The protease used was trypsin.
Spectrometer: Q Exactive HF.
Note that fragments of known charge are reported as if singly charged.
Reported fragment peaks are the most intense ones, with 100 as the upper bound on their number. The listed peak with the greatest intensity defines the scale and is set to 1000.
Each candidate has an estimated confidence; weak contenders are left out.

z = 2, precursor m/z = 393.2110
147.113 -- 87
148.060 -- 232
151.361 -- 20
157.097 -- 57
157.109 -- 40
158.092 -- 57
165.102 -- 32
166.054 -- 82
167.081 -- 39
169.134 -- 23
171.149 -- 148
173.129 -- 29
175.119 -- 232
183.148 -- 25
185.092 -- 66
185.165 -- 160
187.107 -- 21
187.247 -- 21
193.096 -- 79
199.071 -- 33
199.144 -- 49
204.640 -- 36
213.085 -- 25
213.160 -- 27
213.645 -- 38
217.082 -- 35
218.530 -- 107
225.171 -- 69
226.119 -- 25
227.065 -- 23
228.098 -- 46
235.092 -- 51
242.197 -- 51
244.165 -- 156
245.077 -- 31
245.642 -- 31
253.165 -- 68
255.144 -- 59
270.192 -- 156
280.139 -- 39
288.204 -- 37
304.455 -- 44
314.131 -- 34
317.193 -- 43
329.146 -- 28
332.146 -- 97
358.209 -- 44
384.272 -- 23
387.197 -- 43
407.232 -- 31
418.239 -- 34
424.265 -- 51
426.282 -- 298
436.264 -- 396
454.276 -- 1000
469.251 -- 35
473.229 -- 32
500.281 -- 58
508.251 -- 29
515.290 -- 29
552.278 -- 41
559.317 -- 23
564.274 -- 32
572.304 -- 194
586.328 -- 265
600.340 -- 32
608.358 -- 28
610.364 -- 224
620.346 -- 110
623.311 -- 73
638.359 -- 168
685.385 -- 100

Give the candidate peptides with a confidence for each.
{"RLPSPSE": "90%"}

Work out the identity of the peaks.
148.060: y(1)
217.082: y(2)-H2O
235.092: y(2)
242.197: a(2)
253.165: b(2)-NH3
270.192: b(2)
314.131: y(3)-H2O
332.146: y(3)
426.282: a(4)
436.264: b(4)-H2O
454.276: b(4)
610.364: a(6)
620.346: b(6)-H2O
638.359: b(6)